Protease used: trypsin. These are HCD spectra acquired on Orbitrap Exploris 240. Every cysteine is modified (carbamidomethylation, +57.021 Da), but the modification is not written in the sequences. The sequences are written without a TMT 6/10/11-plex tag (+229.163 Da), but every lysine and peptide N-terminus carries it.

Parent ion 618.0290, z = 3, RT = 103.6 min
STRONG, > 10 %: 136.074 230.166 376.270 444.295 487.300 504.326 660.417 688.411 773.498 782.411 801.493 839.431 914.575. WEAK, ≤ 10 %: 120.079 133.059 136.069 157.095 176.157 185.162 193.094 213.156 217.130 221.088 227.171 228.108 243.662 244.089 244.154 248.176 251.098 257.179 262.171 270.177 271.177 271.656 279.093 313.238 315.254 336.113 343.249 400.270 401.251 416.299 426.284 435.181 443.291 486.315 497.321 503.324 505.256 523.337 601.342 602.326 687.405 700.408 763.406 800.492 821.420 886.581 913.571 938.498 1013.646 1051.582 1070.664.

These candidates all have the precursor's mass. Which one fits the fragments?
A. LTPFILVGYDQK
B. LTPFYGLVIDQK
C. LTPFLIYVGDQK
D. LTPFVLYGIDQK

A, that is, LTPFILVGYDQK. Matched fragment ions of the b and y series: 13 for A, 5 for B, 9 for C and 5 for D.

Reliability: very strong
Interpreted peaks: 376.270 -> y1; 504.326 -> y2; 782.411 -> y4; 839.431 -> y5; 938.498 -> y6; 1051.582 -> y7; 343.249 -> b1; 444.295 -> b2; 688.411 -> b4; 801.493 -> b5; 914.575 -> b6; 1013.646 -> b7; 1070.664 -> b8; 486.315 -> y2-H2O; 487.300 -> y2-NH3; 244.154 -> y2-NH3^2+; 601.342 -> y3-H2O; 602.326 -> y3-NH3; 821.420 -> y5-H2O; 426.284 -> b2-H2O; 523.337 -> b3-H2O; 315.254 -> a1; 416.299 -> a2; 660.417 -> a4; 773.498 -> a5; 886.581 -> a6; 157.095 -> int. VG; 185.162 -> int. LV-CO; 193.094 -> int. GY-CO; 213.156 -> int. LV; 221.088 -> int. GY; 227.171 -> int. IL; 244.089 -> int. DQ; 251.098 -> int. YD-CO; 270.177 -> int. LVG; 279.093 -> int. YD; 336.113 -> int. GYD; 435.181 -> int. VGYD; 120.079 -> imm. F; 136.074 -> imm. Y; 230.166 -> whole tag